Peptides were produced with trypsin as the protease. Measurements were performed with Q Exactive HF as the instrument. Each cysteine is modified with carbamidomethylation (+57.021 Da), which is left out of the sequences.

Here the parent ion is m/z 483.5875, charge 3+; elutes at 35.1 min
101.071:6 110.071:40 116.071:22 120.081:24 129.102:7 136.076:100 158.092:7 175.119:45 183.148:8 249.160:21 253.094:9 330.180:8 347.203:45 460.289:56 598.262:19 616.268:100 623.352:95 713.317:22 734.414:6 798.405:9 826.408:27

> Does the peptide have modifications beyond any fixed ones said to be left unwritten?
None.

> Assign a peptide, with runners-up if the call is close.
TRQDDPLYLTAR
Conf.: almost certain, 99%
Could also be: none in contention

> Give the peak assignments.
y1 (175.119), y3 (347.203), y4 (460.289), y5 (623.352), b5 (616.268), b6 (713.317), b7 (826.408), y1-NH3 (158.092), y3-NH3 (330.180), b5-H2O (598.262), imm Q (101.071), imm Y (136.076)